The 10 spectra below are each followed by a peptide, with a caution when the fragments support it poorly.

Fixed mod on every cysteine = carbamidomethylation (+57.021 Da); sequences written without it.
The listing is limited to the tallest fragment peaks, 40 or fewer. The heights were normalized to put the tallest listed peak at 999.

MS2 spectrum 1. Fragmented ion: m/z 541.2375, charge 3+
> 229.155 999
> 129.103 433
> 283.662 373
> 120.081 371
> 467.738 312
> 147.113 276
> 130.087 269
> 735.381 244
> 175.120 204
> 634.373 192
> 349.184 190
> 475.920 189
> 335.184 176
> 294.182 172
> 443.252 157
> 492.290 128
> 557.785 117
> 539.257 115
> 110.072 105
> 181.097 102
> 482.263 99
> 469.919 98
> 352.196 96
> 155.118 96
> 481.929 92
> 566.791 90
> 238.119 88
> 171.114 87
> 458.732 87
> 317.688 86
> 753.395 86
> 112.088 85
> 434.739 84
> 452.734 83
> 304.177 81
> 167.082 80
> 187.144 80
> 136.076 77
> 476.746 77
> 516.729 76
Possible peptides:
#1 RRPSS(ph)MPGT(ph)PTFK: about even, 60%
#2 RRPS(ph)SMPGT(ph)PTFK: less likely, 25%
The doubt is over which residue is modified.
Fragment ions under the best match: 147.11 -> y(1), 294.18 -> y(2), 492.29 -> y(4), 129.10 -> y(1)-18, 130.09 -> y(1)-17, 283.66 -> b(5)-98^2, 349.18 -> b(6)-98^2, 516.73 -> b(9)-98^2, 112.09 -> imm(R-17), 120.08 -> imm(F)

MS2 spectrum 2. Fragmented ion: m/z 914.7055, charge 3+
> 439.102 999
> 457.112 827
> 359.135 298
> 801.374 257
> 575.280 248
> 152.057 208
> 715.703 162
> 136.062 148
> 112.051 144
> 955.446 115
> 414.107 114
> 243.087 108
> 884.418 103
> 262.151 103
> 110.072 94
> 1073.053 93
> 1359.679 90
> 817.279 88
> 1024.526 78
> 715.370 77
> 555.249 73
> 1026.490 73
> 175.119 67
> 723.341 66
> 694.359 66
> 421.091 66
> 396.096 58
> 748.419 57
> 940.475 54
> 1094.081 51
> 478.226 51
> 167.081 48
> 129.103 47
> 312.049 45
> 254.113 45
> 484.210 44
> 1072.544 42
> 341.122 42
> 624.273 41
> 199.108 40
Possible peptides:
#1 SSHTAASVTEDNDATMAAT(ph)PEPSESR: highly likely, 90%
Fragment ions: 175.12 -> y(1), 262.15 -> y(2), 478.23 -> y(4), 575.28 -> y(5), 801.37 -> y(7), 484.21 -> b(5), 555.25 -> b(6), 884.42 -> y(8)-98, 955.45 -> y(9)-98, 1026.49 -> y(10)-98, 624.27 -> b(7)-18, 723.34 -> b(8)-18, 110.07 -> imm(H)

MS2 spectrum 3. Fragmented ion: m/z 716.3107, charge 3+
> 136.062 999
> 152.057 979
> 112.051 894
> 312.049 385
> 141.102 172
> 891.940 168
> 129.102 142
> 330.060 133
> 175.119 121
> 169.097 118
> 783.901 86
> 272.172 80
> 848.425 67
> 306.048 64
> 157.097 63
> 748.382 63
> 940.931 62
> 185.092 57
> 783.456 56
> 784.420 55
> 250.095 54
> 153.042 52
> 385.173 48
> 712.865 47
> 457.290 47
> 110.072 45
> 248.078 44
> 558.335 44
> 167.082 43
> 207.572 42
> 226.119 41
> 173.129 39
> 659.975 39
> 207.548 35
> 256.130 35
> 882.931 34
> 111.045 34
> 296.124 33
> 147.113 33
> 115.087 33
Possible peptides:
#1 APSEAASVRS(ph)DDGS(ph)VTGKPR: about even, 40%
#2 APSEAAS(ph)VRSDDGS(ph)VTGKPR: less likely, 35%
#3 APSEAAS(ph)VRS(ph)DDGSVTGKPR: less likely, 10%
The doubt is over which residue is modified.
Fragment ions under the best match: 175.12 -> y(1), 272.17 -> y(2), 457.29 -> y(4), 558.34 -> y(5), 169.10 -> b(2), 256.13 -> b(3), 385.17 -> b(4), 783.46 -> y(8)-98, 940.93 -> y(18)-98^2, 141.10 -> a(2)

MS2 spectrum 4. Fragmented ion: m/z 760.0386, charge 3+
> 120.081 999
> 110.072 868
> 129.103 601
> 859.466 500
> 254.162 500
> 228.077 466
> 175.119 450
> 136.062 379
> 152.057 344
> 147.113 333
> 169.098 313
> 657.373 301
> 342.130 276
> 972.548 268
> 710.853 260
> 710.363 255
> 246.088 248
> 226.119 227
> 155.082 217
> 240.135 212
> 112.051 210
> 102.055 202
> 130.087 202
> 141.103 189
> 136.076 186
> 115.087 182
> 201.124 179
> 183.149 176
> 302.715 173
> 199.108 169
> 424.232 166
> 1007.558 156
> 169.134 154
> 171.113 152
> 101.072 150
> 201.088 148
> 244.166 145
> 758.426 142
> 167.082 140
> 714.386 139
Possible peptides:
#1 RPS(ph)M(ox)LVSQSSHLTTPQVASR: less likely, 30%
#2 RPSM(ox)LVSQSS(ph)HLTTPQVASR: less likely, 25%
#3 RPSM(ox)LVS(ph)QSSHLTTPQVASR: less likely, 20%
#4 RPSM(ox)LVSQS(ph)SHLTTPQVASR: less likely, 15%
The doubt is over which residue is modified.
Fragment ions under the best match: 175.12 -> y(1), 657.37 -> y(6), 758.43 -> y(7), 859.47 -> y(8), 972.55 -> y(9), 254.16 -> b(2), 101.07 -> imm(Q), 110.07 -> imm(H)

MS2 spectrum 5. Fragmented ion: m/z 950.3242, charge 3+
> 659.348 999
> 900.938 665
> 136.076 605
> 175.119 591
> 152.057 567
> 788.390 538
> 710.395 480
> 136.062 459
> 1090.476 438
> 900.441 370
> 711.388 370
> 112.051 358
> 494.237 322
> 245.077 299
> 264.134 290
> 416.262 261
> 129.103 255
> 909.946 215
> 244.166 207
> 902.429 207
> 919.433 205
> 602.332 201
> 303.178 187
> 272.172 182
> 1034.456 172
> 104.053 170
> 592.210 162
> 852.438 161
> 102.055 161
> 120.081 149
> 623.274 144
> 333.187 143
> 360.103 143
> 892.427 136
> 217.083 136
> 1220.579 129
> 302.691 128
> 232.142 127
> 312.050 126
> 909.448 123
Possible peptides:
#1 GAAS(ph)S(ph)GVEDEDDDYDEDMEGGELQR: about even, 45%
#2 GAAS(ph)SGVEDEDDDY(ph)DEDMEGGELQR: less likely, 20%
#3 GAASS(ph)GVEDEDDDY(ph)DEDMEGGELQR: less likely, 20%
The doubt is over which residue is modified.
Fragment ions under the best match: 175.12 -> y(1), 303.18 -> y(2), 416.26 -> y(3), 602.33 -> y(5), 659.35 -> y(6), 788.39 -> y(7), 919.43 -> y(8), 1034.46 -> y(9), 592.21 -> b(7)-98, 360.10 -> DED internal, 102.06 -> imm(E), 104.05 -> imm(M), 136.08 -> imm(Y)

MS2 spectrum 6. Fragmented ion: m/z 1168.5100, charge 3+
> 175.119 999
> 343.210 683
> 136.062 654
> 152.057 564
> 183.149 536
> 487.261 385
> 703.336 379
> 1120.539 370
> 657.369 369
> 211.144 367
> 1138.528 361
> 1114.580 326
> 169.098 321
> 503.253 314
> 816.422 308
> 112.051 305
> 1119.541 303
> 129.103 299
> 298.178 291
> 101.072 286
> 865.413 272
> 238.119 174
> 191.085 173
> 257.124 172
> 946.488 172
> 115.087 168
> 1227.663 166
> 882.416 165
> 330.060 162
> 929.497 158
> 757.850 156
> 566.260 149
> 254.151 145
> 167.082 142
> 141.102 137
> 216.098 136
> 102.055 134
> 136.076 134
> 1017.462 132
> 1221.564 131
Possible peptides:
#1 QQPAGQSSDAQEAQSEPDEAS(ph)PAGQLLAEQEAR: more likely than not, 75%
#2 QQPAGQS(ph)SDAQEAQSEPDEASPAGQLLAEQEAR: less likely, 5%
The doubt is over which residue is modified.
Fragment ions under the best match: 175.12 -> y(1), 503.25 -> y(4), 703.34 -> y(6), 816.42 -> y(7), 929.50 -> y(8), 1114.58 -> y(10), 257.12 -> b(2), 882.42 -> y(17)-98^2, 101.07 -> a(1), 102.06 -> imm(E)

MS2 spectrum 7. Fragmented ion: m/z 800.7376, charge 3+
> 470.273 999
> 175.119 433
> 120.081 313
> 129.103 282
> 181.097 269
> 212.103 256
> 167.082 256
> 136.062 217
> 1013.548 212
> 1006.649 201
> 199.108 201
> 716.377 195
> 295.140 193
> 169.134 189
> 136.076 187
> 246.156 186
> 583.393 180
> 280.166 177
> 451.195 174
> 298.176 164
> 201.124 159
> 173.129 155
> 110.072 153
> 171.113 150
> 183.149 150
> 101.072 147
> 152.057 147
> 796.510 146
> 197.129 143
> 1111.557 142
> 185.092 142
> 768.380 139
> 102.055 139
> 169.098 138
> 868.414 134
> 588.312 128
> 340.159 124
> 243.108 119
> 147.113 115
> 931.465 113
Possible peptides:
#1 QPNQPVTPSLLNPTVYT(ph)PPTR: highly likely, 85%
Fragment ions: 175.12 -> y(1), 470.27 -> y(4), 340.16 -> b(3), 716.38 -> y(6)-98, 1013.55 -> y(9)-98, 451.20 -> b(4)-17, 931.47 -> b(9)-18, 101.07 -> a(1), 280.17 -> PVT-18 internal, 298.18 -> PVT internal, 136.08 -> imm(Y)

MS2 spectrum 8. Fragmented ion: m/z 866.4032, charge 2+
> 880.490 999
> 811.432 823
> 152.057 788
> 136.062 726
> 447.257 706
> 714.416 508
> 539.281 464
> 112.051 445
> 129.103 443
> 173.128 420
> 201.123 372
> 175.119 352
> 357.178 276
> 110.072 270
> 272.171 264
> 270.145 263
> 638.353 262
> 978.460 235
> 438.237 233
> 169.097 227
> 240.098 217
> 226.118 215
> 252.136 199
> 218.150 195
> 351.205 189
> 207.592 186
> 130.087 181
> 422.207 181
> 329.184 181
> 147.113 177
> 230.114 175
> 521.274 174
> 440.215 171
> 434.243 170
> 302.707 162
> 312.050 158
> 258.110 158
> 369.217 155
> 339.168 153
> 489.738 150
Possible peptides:
#1 SLSTS(ph)VVPS(ph)PAVTQAK: about even, 40%
#2 SLS(ph)TSVVPS(ph)PAVTQAK: less likely, 35%
#3 SLST(ph)SVVPS(ph)PAVTQAK: less likely, 10%
The doubt is over which residue is modified.
Fragment ions under the best match: 147.11 -> y(1), 218.15 -> y(2), 447.26 -> y(4), 714.42 -> y(7), 978.46 -> y(9), 489.74 -> y(9)^2, 201.12 -> b(2), 129.10 -> y(1)-18, 130.09 -> y(1)-17, 329.18 -> y(3)-17, 880.49 -> y(9)-98, 270.15 -> b(3)-18, 173.13 -> a(2), 369.22 -> PAVT internal

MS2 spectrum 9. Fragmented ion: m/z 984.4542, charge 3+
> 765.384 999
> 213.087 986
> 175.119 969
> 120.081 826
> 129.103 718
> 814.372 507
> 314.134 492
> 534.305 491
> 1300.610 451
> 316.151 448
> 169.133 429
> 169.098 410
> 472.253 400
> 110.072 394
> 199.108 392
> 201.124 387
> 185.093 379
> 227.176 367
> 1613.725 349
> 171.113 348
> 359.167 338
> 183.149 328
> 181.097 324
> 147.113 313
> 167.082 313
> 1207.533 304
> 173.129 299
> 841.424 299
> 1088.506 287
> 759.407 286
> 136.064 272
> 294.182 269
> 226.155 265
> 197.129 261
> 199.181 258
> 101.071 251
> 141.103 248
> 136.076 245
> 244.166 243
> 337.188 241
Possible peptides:
#1 SRS(ph)PSISSLETIPDTPDAEEAALEAER: less likely, 25%
#2 S(ph)RSPSISSLETIPDTPDAEEAALEAER: less likely, 10%
#3 SRSPS(ph)ISSLETIPDTPDAEEAALEAER: less likely, 10%
#4 SRSPSIS(ph)SLETIPDTPDAEEAALEAER: less likely, 5%
The doubt is over which residue is modified.
Fragment ions under the best match: 175.12 -> y(1), 759.41 -> y(7), 1088.51 -> y(10), 1300.61 -> y(12), 1613.73 -> y(15), 1207.53 -> b(11)-18

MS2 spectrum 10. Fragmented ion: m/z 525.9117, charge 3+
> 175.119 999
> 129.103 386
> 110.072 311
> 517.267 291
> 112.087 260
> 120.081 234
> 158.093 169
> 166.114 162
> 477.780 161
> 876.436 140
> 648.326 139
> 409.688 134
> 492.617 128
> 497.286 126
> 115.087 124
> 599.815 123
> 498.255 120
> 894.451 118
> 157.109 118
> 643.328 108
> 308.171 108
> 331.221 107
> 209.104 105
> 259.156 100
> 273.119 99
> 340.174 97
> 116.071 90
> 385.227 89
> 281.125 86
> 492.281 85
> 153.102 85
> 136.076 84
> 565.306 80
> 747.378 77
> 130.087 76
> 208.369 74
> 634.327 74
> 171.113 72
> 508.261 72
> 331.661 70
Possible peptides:
#1 KS(ph)SM(ox)AESLLSDRR: less likely, 20%
#2 KSS(ph)M(ox)AESLLSDRR: less likely, 20%
#3 KSSM(ox)AESLLS(ph)DRR: less likely, 10%
#4 KSSM(ox)AES(ph)LLSDRR: less likely, 10%
The doubt is over which residue is modified.
Fragment ions under the best match: 175.12 -> y(1), 331.22 -> y(2), 166.11 -> y(2)^2, 157.11 -> y(1)-18, 158.09 -> y(1)-17, 112.09 -> imm(R-17)

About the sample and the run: Sampled organism(s): Neurospora crassa. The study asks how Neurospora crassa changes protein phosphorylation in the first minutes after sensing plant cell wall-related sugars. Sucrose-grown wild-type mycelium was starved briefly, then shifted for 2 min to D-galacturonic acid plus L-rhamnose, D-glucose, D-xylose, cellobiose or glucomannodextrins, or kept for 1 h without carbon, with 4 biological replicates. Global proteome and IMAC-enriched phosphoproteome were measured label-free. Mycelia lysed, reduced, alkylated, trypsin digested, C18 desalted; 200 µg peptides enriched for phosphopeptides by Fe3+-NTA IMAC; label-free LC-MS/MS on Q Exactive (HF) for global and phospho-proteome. Digestion: trypsin.